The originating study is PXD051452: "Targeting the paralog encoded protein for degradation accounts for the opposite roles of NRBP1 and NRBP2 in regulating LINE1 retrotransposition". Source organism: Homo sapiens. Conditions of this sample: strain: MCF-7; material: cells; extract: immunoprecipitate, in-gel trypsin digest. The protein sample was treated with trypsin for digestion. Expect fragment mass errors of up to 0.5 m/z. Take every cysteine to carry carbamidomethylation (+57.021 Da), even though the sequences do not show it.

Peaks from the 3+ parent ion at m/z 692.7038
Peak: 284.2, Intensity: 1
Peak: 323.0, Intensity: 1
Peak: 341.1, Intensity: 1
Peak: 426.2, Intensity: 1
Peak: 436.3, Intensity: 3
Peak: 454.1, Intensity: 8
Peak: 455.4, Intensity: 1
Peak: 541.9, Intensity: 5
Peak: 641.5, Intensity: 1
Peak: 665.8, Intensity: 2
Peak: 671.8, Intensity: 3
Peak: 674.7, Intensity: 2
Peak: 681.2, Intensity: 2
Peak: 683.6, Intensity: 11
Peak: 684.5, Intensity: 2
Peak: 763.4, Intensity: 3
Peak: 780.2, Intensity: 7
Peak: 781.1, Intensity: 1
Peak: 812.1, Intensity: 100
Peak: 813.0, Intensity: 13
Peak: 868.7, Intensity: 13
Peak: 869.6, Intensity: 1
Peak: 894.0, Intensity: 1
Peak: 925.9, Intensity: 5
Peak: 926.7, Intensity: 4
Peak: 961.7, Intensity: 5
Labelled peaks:
- y14 2+, 812.1
- y15 2+, 868.7
- b5, 454.1
- b15 2+, 780.2
- y17 2+, 961.7
- y16 2+, 925.9
- y14 3+, 541.9
- y13 2+, 763.4
- b5-H2O, 436.3
Call: GPADLPPM[Oxidation]PVTKPLQM[Oxidation]VPR - good, 90%
Error: -0.6 ppm
Explained intensity: 75%
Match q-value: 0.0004
Protein: Roquin-1 (RC3H1, Q5TC82)
Measured neutral mass: 2075.090 Da